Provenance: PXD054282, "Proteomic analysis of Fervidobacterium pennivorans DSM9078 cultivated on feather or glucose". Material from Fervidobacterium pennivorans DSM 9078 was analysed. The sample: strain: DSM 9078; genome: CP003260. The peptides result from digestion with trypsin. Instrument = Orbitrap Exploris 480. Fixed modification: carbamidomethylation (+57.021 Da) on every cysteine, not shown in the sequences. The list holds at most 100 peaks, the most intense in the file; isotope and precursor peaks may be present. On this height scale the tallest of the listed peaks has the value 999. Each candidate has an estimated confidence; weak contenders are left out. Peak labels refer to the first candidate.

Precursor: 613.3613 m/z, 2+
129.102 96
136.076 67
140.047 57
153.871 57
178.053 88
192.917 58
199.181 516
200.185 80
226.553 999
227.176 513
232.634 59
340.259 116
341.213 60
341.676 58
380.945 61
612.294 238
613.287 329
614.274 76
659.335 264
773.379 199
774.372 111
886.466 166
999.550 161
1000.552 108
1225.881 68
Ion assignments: 659.34 = y6, 773.38 = y7 +N, 886.47 = y8 +L, 999.55 = y9 +I, 227.18 = b2 +II, 340.26 = b3 +I, 129.10 = y1-H2O, 199.18 = a2, 200.19 = a2 iso1, 1000.55 = y9 iso1
Best match: IIILNPDNSVK
Est. probability: 0.90
Modified residues: none
Theoretical neutral mass: 1224.7078 Da
Precursor error: +0.2 ppm
Share of listed intensity explained: 48%
Bonds covered: 4 of 10
Taxon: Fervidobacterium pennivorans
Observed mass: 1224.708 Da
Residues whose order the peaks leave open: P6-K11